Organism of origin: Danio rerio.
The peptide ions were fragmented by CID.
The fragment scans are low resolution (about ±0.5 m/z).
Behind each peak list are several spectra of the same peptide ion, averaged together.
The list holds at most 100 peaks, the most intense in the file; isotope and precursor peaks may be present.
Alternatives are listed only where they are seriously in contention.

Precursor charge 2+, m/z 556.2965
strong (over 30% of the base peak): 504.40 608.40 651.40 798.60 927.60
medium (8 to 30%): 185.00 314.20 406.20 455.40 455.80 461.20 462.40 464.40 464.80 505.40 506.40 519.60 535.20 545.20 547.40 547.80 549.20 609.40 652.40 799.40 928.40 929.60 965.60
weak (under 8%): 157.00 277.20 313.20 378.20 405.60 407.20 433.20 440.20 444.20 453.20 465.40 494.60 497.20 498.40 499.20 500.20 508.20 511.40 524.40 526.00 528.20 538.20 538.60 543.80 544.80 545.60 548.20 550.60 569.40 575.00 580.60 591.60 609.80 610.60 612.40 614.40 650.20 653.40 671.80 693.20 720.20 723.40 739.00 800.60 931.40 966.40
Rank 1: ALEFFPM(+15.99)LK
How sure: 0.99
PTMs: oxidation on M7 | Chemical formula: C54H82N10O13S | Bonds covered: 5 of 8 | Stretches of unproven order: A1-L2, P6-L8
Peak assignments: 185.00: b2, 314.20: b3, 455.40: y7-H2O^2+, 461.20: b4, 464.40: y7^2+, 504.40: y4, 505.40: y4 13C, 547.40: precursor-H2O^2+, 608.40: b5, 609.40: b5 13C, 651.40: y5, 652.40: y5 13C, 798.60: y6, 799.40: y6 13C, 927.60: y7, 928.40: y7 13C, 965.60: b8, 966.40: b8 13C